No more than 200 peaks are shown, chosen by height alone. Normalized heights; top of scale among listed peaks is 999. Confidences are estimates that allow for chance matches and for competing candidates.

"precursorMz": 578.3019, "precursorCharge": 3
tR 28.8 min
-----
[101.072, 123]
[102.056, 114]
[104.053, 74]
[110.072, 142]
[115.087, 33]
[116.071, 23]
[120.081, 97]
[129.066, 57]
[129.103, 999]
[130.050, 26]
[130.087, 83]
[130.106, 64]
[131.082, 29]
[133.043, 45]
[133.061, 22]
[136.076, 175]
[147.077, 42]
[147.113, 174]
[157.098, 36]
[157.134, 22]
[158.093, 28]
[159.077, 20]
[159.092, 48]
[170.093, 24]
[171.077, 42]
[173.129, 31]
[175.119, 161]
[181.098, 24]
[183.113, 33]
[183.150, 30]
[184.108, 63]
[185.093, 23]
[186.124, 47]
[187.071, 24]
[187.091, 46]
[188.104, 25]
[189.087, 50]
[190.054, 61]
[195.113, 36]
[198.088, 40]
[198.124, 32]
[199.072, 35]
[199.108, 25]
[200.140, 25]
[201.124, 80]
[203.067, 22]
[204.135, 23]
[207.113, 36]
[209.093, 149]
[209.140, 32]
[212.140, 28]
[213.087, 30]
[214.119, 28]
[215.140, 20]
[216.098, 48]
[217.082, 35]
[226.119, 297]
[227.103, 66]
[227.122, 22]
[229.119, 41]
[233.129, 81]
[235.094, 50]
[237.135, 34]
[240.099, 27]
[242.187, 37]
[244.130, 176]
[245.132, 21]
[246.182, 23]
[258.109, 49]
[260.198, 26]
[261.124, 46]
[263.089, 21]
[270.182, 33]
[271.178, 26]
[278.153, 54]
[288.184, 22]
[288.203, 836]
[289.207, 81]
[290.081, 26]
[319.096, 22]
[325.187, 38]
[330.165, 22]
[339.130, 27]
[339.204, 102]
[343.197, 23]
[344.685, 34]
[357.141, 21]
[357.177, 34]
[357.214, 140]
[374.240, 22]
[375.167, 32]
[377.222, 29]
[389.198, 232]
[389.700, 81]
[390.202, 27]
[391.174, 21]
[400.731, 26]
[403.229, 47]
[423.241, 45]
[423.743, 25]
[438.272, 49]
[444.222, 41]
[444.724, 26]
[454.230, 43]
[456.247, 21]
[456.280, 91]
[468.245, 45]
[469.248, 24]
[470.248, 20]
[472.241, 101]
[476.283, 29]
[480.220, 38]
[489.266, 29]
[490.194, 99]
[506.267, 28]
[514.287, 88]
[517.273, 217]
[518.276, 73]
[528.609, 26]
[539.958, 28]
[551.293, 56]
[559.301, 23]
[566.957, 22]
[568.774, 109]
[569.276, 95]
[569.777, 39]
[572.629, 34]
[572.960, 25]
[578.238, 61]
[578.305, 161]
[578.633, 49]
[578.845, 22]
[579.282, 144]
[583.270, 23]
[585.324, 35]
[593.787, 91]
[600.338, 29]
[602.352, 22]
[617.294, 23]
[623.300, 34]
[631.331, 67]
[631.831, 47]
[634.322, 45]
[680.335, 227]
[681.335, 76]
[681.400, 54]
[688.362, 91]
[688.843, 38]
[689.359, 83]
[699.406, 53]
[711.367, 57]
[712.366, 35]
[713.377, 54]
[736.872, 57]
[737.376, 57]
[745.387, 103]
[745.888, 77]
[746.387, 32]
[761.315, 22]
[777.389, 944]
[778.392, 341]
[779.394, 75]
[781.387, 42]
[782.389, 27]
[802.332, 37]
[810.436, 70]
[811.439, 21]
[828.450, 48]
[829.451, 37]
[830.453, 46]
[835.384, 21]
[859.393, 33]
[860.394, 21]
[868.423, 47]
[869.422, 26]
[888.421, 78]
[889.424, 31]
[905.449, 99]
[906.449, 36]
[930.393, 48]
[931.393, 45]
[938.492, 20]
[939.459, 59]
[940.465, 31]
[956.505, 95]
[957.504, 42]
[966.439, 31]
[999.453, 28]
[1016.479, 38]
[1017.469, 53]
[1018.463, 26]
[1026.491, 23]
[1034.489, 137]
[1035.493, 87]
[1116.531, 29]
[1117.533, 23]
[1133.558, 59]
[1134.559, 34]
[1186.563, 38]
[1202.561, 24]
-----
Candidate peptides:
  DKLDKVEQPYNDLR (0.99)
Modified residues: none; Precursor error: +2.7 ppm; Matched intensity: 54%; Backbone bonds with an ion: 13 of 13; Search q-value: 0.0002; Observed mass: 1731.884 Da
Fragment annotation:
- 175.119: y1
- 288.203: y2
- 403.229: y3
- 517.273: y4
- 680.335: y5
- 777.389: y6
- 389.198: y6++
- 905.449: y7
- 1034.489: y8
- 1133.558: y9
- 631.331: y10++
- 688.843: y11++
- 745.387: y12++
- 539.958: y13+++
- 244.130: b2
- 357.214: b3
- 472.241: b4
- 600.338: b5
- 699.406: b6
- 828.450: b7
- 956.505: b8
- 158.093: y1-NH3
- 271.178: y2-NH3
- 888.421: y7-NH3
- 444.222: y7-H2O++
- 1016.479: y8-H2O
- 1017.469: y8-NH3
- 1116.531: y9-NH3
- 736.872: y12-NH3++
- 226.119: b2-H2O
- 227.103: b2-NH3
- 339.204: b3-H2O
- 454.230: b4-H2O
- 681.400: b6-H2O
- 810.436: b7-H2O
- 938.492: b8-H2O
- 572.629: precursor-NH3+++
- 201.124: int LD-CO
- 229.119: int LD
- 233.129: int PY-CO
- 240.099: int EQ-H2O
- 242.187: int KL
- 258.109: int EQ
- 261.124: int PY
- 343.197: int DKV
- 357.177: int VEQ
- 375.167: int PYN
- 456.280: int LDKV
- 490.194: int PYND
- 101.072: immonium Q
- 102.056: immonium E
- 136.076: immonium Y
- 227.122: b2-H2O isotope
- 245.132: b2 isotope
- 289.207: y2 isotope
- 389.700: y6++ isotope
- 390.202: y6++ 2nd isotope
- 444.724: y7-H2O++ isotope
- 518.276: y4 isotope
- 572.960: precursor-NH3+++ isotope
- 631.831: y10++ isotope
- 681.335: y5 isotope
- 737.376: y12-NH3++ isotope
- 745.888: y12++ isotope
- 746.387: y12++ 2nd isotope
- 778.392: y6 isotope
- 779.394: y6 2nd isotope
- 811.439: b7-H2O isotope
- 829.451: b7 isotope
- 889.424: y7-NH3 isotope
- 906.449: y7 isotope
- 957.504: b8 isotope
- 1035.493: y8 isotope
- 1117.533: y9-NH3 isotope
- 1134.559: y9 isotope
Likely interfering peptide: QSASFQEVMK, 2+, precursor 577.78. Ions: y1 147.113, b2 216.098, y2 278.153, y3 377.222, y4 506.267, y5 634.322, y6 781.387, y7 868.423, y8 939.459, y9 1026.491

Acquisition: Material from Actinia fragacea was analysed. Sample details: extract: SDT buffer protein extract, trypsin digest. Cleaved with trypsin. Fragment spectra were generated by HCD and measured on Q Exactive HF.